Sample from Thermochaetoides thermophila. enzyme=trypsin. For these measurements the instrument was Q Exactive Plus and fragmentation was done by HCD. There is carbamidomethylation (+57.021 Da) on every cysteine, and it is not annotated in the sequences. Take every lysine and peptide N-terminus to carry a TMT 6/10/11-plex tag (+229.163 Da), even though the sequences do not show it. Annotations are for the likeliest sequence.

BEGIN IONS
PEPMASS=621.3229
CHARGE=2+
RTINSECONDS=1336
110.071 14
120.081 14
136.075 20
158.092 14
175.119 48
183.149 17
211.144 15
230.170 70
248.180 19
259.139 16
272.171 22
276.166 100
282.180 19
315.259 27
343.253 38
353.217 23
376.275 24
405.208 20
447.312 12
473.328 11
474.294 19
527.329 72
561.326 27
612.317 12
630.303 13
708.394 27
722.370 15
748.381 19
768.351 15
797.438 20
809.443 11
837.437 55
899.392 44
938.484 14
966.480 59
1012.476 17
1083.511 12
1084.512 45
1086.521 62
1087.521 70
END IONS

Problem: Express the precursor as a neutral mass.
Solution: 1240.631 Da; that is (m/z − 1.00728) times 2.

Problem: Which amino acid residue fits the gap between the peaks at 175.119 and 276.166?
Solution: The interval measures 101.047 and matches threonine (T), residue mass 101.048.

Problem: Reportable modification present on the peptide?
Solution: None to report.

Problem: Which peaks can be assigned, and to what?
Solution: 175.12 is y1+, 276.17 is y2+, 405.21 is y3+, 768.35 is y6+, 899.39 is y7+, 343.25 is b1+, 474.29 is b2+, 561.33 is b3+, 708.39 is b4+, 837.44 is b5+, 966.48 is b6+, 158.09 is y1-NH3+, 259.14 is y2-NH3+, 315.26 is a1+, 809.44 is a5+, 938.48 is a6+, 612.32 is precursor-H2O++, 120.08 is immonium F, 230.17 is intact tag

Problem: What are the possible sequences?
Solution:
* IMSFEETR, 99%

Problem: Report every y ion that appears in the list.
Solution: y1, y2, y3, y6 and y7.

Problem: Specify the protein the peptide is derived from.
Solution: Uncharacterized protein (CTHT_0030620, G0S442, Chaetomium thermophilum), residues 141 to 148.